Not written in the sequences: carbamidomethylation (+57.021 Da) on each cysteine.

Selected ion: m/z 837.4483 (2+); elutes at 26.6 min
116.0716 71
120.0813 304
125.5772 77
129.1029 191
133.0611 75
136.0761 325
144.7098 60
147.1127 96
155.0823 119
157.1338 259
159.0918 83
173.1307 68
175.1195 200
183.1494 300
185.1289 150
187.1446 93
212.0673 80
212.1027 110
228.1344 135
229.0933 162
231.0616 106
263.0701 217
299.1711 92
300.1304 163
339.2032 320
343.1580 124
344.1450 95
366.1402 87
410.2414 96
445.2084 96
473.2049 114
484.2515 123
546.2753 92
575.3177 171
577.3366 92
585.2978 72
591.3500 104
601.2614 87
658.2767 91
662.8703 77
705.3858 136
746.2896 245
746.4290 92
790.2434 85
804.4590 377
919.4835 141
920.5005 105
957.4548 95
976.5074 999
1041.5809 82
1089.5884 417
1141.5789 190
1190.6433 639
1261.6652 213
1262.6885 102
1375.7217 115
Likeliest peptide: ALNNATLGDVQTSLTR
Certainty: 99%
Other contenders: none in contention
PTMs: none; Precursor error: +4.6 ppm; Intensity explained: 48%; Cleavages seen: 11 of 15; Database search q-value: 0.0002; Measured neutral mass: 1672.882 Da; Stretches of unproven order: A1-L2, T12-T15
Peak annotations: a2 (157.1338), y1 (175.1195), b2 (185.1289), internal LN (228.1344), internal NN (229.0933), b3 (299.1711), internal NNA (300.1304), b5 (484.2515), y5 (577.3366), b6 (585.2978), y6 (705.3858), y7 (804.4590), y8 (919.4835), y9 (976.5074), y10 (1089.5884), y11 (1190.6433), y12 (1261.6652), y13 (1375.7217)

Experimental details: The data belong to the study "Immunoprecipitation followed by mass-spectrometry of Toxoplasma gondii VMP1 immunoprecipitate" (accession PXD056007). The analysed material came from Toxoplasma gondii RH. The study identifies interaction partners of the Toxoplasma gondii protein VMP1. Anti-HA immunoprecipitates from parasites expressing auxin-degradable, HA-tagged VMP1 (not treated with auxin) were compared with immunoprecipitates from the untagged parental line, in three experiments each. Conditions of this sample: strain: RH TIR1; material: tachyzoites grown in human foreskin fibroblasts; genotype: VMP1 auxin-inducible degron, HA-tagged; treatment: no auxin (IAA); time: 48 h post-infection; extract: anti-HA immunoprecipitate. The peptides come from proteins digested with trypsin. MS/MS on Q Exactive HF, fragmentation by HCD.